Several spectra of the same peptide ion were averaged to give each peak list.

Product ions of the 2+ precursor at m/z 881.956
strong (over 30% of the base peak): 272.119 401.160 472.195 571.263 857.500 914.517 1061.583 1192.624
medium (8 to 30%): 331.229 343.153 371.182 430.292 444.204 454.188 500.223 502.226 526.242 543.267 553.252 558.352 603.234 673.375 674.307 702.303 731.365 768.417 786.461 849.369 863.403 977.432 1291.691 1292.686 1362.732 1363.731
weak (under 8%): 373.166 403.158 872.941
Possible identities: {"AEAEAVMFGAIDQVLAK": 0.99}
Modifications: none
Fragment ions: 272.119 is b3+, 331.229 is y3+, 343.153 is int DQV, 371.182 is int AEAV, 373.166 is a4+, 401.160 is b4+, 430.292 is y4+, 444.204 is a5+, 454.188 is b5-H2O+, 472.195 is b5+, 543.267 is a6+, 553.252 is b6-H2O+, 558.352 is y5+, 571.263 is b6+, 673.375 is y6+, 674.307 is a7+, 702.303 is b7+, 786.461 is y7+, 849.369 is b8+, 857.500 is y8+, 872.941 is precursor-H2O++, 914.517 is y9+, 977.432 is b10+, 1061.583 is y10+, 1192.624 is y11+, 1291.691 is y12+, 1292.686 is y12+ isotope, 1362.732 is y13+, 1363.731 is y13+ isotope

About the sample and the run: This sample is of Zea mays origin. Ions fragmented via CID.